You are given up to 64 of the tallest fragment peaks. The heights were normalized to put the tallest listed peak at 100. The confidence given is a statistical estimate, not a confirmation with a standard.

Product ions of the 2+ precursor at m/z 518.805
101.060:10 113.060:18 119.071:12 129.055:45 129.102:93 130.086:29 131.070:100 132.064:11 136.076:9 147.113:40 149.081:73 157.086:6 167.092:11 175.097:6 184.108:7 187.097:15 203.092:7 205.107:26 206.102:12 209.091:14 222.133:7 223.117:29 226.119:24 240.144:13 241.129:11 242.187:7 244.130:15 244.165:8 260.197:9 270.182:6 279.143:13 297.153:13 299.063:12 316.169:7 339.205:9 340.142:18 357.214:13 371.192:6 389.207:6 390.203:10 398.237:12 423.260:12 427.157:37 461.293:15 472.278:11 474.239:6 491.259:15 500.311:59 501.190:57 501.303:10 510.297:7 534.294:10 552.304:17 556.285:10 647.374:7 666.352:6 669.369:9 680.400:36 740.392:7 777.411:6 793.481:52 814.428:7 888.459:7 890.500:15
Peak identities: {"147.113": "y1 +K", "260.197": "y2 +L", "423.260": "y3 +Y", "552.304": "y4 +E", "680.400": "y5 +K", "793.481": "y6 +L", "461.293": "y7 2+ +K", "244.130": "b2 +DK", "357.214": "b3 +L", "777.411": "b6 +KEY", "389.207": "b6 2+", "890.500": "b7 +L", "129.102": "y1-H2O", "130.086": "y1-NH3", "242.187": "y2-H2O", "534.294": "y4-H2O", "226.119": "b2-H2O", "339.205": "b3-H2O", "510.297": "prec-NH3 2+", "136.076": "immonium Y"}
Peptide call: DKLKEYLK [secure, 99%]
Modifications: none
Matched intensity: 35%
Cleavages seen: 7 of 7
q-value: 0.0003
Observed mass: 1035.595 Da
Residues whose order the peaks leave open: none

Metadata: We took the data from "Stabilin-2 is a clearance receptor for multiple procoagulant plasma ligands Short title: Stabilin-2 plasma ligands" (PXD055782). Species: Homo sapiens. The sample: material: cultured cells incubated with human plasma; treatment: human plasma and biotin (TurboID proximity labeling); extract: streptavidin pull-down of biotinylated proteins. Digestion protease: trypsin. The spectra come from Q Exactive, and fragmentation was by HCD.